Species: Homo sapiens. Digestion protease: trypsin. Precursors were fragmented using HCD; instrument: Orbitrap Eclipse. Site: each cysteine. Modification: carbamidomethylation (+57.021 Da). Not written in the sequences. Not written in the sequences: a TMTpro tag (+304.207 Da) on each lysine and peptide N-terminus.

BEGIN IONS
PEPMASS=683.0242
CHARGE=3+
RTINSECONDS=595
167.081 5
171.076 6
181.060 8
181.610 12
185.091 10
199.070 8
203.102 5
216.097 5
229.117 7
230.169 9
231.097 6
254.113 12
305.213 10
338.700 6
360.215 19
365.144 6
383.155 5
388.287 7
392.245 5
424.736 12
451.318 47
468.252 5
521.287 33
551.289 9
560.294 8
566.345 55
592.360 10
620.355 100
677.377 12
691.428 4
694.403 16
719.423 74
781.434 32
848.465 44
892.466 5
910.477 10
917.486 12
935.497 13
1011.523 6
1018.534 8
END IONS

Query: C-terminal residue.
K = lysine.

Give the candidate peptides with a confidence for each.
SEVVESTTESQDK - near certain

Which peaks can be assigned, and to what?
185.09,internal TT-H2O
203.10,internal TT
216.10,internal SQ
229.12,internal EV
231.10,internal TE
305.21,tag ion
338.70,y(3)-H2O^2
392.25,b(1)
451.32,y(1)
521.29,b(2)
566.35,y(2)
592.36,a(3)
620.36,b(3)
677.38,y(3)-NH3
691.43,a(4)
694.40,y(3)
719.42,b(4)
781.43,y(4)
848.47,b(5)
892.47,y(5)-H2O
910.48,y(5)
917.49,b(6)-H2O
935.50,b(6)
1011.52,y(6)
1018.53,b(7)-H2O

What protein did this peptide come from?
Telomere-associated protein RIF1 (RIF1, Q5UIP0), residues 1422 to 1434.

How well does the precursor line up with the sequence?
Theoretical m/z 683.0277; mass error -5.2 ppm.

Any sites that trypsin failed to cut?
No.

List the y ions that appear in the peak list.
y1, y2, y3, y4, y5 and y6.